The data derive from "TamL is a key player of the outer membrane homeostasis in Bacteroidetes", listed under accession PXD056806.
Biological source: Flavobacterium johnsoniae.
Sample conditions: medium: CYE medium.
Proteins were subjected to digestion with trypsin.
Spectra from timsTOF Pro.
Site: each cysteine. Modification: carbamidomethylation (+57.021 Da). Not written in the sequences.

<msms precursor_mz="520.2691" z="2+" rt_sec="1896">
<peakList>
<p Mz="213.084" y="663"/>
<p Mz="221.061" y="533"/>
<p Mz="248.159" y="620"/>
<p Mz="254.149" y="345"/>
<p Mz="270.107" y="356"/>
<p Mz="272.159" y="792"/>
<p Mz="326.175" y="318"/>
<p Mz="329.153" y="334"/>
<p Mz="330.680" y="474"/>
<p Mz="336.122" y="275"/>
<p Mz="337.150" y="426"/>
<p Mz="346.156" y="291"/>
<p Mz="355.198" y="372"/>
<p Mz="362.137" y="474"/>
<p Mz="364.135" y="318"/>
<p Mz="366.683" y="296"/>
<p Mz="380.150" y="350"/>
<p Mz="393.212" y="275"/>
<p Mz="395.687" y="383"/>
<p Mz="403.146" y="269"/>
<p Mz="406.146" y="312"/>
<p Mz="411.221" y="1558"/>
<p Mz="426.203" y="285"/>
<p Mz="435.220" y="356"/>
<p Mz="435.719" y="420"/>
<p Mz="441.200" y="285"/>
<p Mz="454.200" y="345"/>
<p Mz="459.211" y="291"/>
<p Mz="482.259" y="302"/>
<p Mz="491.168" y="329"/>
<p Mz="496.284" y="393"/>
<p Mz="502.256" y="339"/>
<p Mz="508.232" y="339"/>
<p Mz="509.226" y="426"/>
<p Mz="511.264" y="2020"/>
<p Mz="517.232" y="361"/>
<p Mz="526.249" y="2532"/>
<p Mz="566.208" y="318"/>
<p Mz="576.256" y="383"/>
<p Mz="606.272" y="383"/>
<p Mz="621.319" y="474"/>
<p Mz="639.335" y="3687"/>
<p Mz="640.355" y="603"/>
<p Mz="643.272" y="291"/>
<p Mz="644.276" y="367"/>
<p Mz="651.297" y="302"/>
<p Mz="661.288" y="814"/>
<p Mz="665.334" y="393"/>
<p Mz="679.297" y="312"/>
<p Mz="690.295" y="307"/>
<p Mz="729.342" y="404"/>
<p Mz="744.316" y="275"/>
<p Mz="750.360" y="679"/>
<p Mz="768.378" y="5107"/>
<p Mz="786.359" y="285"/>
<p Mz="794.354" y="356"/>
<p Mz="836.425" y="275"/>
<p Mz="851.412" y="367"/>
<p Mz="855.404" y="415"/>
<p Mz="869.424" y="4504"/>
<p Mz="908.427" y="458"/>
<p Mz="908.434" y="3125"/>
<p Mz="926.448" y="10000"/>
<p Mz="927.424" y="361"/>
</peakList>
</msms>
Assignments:
mz,ion
248.159,y2
411.221,y3
526.249,y4
639.335,y5
768.378,y6
869.424,y7
435.220,y7^2+
926.448,y8
272.159,b3
393.212,y3-H2O
508.232,y4-H2O
509.226,y4-NH3
621.319,y5-H2O
750.360,y6-H2O
851.412,y7-H2O
426.203,y7-H2O^2+
908.434,y8-H2O
254.149,b3-H2O
496.284,b5-H2O
511.264,precursor-H2O^2+
459.211,internal TELD
Sequence: LGTELDYTK - 99%
Chemical formula: C46H74N10O17
Explained intensity: 70%
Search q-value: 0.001
Peptide ends: one end was not made by the enzyme